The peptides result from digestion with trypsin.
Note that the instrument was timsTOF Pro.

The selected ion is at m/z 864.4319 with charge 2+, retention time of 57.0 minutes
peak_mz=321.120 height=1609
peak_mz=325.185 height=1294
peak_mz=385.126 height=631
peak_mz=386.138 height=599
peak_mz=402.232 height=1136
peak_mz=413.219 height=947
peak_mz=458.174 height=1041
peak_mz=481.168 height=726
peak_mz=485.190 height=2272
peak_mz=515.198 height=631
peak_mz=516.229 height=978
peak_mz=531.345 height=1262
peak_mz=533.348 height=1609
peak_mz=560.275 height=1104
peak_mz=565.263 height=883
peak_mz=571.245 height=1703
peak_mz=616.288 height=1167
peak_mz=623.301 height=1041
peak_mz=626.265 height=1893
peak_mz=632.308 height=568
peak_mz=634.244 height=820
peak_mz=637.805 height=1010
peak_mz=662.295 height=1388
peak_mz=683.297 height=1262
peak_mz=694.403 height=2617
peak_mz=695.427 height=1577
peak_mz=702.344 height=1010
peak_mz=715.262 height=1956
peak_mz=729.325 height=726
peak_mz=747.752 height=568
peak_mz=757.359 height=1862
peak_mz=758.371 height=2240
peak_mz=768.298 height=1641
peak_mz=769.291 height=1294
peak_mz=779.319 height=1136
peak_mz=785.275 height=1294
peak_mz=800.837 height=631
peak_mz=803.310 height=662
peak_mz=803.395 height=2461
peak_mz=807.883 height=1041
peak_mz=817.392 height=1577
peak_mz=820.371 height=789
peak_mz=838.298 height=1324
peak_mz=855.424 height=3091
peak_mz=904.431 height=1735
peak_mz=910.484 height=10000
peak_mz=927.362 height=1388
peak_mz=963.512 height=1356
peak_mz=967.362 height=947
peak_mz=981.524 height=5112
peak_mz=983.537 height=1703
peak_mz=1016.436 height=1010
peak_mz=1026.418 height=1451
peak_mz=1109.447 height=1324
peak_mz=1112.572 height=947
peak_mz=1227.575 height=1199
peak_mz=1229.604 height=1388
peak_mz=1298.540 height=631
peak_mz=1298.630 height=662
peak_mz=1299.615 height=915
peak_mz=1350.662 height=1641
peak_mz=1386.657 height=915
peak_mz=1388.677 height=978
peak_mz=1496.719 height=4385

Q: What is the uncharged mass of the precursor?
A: Subtract 1.00728 from the m/z and multiply the result by 2: 1726.849 Da.

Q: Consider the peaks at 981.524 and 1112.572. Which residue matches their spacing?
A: A gap of 131.048 fits methionine (M), residue mass 131.040.

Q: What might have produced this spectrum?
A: LTQSADMASEYAVTLK
Conf.: firm

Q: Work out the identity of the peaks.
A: b3-H2O (325.185), y5 (531.345), b6 (616.288), y6 (694.403), b7-H2O (729.325), y14++ (757.359), y15++ (807.883), parent-H2O++ (855.424), y8 (910.484), y9-H2O (963.512), y9 (981.524), b10-H2O (1016.436), y10 (1112.572), y11 (1227.575), y12 (1298.630), y14-NH3 (1496.719)

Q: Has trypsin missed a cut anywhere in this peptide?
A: Zero missed sites.

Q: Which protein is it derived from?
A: Apolipoprotein A-I-like (LOC113059709, A0A6P6LKE1, Carassius auratus), residues 67 to 82 (other genes whose proteins hold it: 28).

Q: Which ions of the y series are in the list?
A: y5, y6, y8, y9, y10, y11, y12, y14 and y15.